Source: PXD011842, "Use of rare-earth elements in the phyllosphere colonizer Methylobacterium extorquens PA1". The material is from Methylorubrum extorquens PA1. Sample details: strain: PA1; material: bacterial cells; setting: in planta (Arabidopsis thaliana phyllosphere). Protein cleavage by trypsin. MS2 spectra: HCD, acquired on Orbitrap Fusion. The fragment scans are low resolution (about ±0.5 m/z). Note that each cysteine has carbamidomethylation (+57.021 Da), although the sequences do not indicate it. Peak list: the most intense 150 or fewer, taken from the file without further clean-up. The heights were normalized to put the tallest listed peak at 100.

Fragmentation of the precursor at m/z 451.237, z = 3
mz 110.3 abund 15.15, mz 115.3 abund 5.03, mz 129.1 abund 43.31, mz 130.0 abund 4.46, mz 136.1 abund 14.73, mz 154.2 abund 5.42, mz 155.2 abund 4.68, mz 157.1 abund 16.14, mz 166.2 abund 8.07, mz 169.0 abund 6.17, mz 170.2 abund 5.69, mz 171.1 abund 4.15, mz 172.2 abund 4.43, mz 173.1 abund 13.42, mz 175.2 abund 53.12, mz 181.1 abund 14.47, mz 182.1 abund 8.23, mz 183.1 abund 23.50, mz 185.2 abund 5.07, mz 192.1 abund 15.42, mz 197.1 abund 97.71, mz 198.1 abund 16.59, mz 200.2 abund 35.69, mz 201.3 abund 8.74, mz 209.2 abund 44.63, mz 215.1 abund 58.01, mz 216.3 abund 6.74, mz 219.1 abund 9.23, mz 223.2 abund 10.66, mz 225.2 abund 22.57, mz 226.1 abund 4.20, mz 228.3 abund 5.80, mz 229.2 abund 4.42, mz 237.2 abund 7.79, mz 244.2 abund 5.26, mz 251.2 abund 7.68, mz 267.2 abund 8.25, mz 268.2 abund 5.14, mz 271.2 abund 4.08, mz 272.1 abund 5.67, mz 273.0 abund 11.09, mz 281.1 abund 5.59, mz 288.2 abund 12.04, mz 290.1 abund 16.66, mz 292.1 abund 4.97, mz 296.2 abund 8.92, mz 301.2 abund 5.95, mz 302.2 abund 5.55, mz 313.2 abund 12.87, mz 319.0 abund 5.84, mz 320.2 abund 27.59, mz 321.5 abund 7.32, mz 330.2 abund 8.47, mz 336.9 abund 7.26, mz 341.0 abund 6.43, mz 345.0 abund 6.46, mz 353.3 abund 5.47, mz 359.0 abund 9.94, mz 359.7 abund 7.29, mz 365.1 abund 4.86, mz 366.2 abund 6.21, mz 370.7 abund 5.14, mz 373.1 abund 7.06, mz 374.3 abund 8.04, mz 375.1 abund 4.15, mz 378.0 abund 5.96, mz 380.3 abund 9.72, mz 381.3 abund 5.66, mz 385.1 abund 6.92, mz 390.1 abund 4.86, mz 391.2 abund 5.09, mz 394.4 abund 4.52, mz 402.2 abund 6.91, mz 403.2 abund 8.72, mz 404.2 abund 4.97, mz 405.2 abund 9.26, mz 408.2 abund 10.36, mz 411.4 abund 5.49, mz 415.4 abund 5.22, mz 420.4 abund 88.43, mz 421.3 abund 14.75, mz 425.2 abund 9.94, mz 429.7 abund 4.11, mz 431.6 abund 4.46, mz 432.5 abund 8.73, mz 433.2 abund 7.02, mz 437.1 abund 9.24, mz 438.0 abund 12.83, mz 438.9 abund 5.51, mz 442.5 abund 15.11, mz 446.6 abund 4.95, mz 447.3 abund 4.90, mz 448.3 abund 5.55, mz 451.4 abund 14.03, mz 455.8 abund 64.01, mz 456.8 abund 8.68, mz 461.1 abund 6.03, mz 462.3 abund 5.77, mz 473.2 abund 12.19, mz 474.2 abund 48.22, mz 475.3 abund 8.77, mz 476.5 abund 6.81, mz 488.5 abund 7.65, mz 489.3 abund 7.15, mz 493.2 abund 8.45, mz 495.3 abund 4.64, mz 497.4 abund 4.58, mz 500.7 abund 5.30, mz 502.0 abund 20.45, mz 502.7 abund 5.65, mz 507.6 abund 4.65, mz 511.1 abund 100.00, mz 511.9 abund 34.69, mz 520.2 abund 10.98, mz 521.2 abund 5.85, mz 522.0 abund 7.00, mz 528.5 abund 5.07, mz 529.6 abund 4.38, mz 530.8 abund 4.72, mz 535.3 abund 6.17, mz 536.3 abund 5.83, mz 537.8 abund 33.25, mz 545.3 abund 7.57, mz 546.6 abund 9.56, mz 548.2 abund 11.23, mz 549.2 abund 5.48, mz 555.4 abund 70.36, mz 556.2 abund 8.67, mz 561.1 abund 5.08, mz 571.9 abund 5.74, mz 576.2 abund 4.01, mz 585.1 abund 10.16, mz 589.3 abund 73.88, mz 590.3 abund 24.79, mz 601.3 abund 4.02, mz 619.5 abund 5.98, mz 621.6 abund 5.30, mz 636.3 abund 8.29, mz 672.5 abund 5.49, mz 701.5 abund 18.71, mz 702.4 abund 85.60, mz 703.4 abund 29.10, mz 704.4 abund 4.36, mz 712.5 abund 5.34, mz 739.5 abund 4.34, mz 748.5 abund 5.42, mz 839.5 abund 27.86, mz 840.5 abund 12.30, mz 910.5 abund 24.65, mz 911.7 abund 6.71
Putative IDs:
1. EIAQAHLDAIDR (prob. 99%)
Mods: none; Molecular formula: C57H94N18O20; Share of listed intensity explained: 36%; Bonds covered: 10 of 11; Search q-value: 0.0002; From protein: Glutamyl-tRNA(Gln) amidotransferase subunit A (gatA, A9W748); Observed mass: 1350.689 Da; Residues whose order the peaks leave open: E1-I2
Fragment matches: 157.1 = y1-H2O, 175.2 = y1, 215.1 = a2, 225.2 = b2-H2O, 290.1 = y2, 296.2 = b3-H2O, 403.2 = y3, 420.4 = y7++, 425.2 = b4-NH3, 455.8 = y8++, 474.2 = y4, 520.2 = y9++, 555.4 = y10++, 589.3 = y5, 590.3 = y5 isotope, 702.4 = y6, 703.4 = y6 isotope, 839.5 = y7, 840.5 = y7 isotope, 910.5 = y8, 911.7 = y8 isotope